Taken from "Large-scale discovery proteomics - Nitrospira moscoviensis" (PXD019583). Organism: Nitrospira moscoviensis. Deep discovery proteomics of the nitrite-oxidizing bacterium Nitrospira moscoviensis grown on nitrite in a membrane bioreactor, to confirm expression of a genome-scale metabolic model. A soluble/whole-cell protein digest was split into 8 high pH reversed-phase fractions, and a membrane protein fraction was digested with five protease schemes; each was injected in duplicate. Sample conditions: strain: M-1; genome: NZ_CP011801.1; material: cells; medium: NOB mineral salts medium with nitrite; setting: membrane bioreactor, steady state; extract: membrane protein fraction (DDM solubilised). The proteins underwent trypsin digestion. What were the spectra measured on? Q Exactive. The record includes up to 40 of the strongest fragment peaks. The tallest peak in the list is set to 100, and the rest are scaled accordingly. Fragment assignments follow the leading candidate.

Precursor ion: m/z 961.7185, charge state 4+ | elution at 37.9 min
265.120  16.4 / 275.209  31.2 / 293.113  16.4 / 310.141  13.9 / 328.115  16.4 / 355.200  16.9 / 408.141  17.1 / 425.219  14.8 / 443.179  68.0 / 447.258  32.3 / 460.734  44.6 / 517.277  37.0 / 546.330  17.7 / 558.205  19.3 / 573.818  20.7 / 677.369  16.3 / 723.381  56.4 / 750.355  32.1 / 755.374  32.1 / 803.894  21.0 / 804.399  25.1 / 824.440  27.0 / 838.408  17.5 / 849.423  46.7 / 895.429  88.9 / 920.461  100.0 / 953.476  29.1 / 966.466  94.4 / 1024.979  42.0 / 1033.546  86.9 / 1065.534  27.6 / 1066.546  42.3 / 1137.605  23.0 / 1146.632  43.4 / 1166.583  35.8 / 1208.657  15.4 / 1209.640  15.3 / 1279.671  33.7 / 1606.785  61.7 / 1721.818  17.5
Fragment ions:
275.21 y2
447.26 y4
546.33 y5
677.37 y6
824.44 y7
953.48 y8
1137.61 y10
1279.67 y12
755.37 y14^2+
1606.79 y15
803.89 y15^2+
1721.82 y16
1024.98 y19^2+
750.36 b7
849.42 b8
425.22 b8^2+
920.46 b9
460.73 b9^2+
1033.55 b10
517.28 b10^2+
1146.63 b11
573.82 b11^2+
265.12 int EY-CO
293.11 int EY
328.12 int DPD
408.14 int YED
443.18 int EDPT
804.40 y15^2+ isotope
Sequence: ALHDGQQVAILLEYEDPTEDPDDAAALEFMVGDKK [99%]
Mass error: +6.6 ppm
Share of listed intensity explained: 69%
Bond coverage: 17 of 34
Measured neutral mass: 3842.845 Da